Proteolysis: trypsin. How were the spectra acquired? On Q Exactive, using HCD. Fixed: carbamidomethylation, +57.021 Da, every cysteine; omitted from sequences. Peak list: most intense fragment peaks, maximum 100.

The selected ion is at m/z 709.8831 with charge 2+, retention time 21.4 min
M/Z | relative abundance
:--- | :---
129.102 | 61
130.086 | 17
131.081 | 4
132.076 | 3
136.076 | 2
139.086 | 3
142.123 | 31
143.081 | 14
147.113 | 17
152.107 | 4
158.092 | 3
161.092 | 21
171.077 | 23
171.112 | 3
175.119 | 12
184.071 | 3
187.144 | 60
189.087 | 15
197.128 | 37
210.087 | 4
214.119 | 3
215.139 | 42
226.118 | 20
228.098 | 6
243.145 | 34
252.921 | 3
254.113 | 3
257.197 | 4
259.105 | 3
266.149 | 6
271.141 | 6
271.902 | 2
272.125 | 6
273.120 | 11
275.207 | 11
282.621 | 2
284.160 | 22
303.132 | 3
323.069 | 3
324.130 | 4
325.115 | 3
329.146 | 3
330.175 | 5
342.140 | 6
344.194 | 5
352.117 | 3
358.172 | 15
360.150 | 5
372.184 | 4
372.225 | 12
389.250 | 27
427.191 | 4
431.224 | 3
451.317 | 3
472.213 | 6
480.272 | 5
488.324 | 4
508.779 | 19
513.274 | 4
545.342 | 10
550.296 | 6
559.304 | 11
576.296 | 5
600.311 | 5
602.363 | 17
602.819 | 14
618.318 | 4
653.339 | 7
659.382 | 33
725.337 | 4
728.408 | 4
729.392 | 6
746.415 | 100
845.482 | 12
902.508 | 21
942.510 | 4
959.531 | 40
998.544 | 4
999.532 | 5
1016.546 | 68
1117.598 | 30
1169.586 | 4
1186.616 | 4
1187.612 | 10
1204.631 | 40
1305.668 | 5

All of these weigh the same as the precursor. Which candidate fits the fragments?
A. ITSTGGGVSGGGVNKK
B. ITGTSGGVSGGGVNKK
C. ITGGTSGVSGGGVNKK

Option A. Matched b and y ions per candidate: 21 for A, 17 for B and 15 for C.

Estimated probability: 0.99
Peak annotations: 746.415 = y8; 1016.546 = y12; 129.102 = y1-H2O; 187.144 = a2; 215.139 = b2; 1204.631 = y14; 959.531 = y11; 197.128 = b2-H2O; 243.145 = int. NK; 659.382 = y7; 1117.598 = y13; 389.250 = y3; 171.077 = int. TS-H2O; 284.160 = b3-H2O; 902.508 = y10; 161.092 = int. TS-CO; 508.779 = y12 2+; 147.113 = y1; 602.363 = y6; 130.086 = y1-NH3; 189.087 = int. TS; 602.819 = y14 2+; 372.225 = y3-NH3; 845.482 = y9; 275.207 = y2; 273.120 = int. TGGG; 559.304 = y13 2+; 1187.612 = y14-NH3; 545.342 = y5; 653.339 = y15 2+; 550.296 = y13-H2O 2+; 729.392 = y8-NH3; 271.141 = int. GVN; 480.272 = y11 2+; 999.532 = y12-NH3; 1305.668 = y15; 728.408 = y8-H2O; 998.544 = y12-H2O; 942.510 = y11-NH3; 1186.616 = y14-H2O; 488.324 = y4; 257.197 = y2-H2O; 259.105 = int. SGGG; 214.119 = int. VN; 303.132 = int. STGG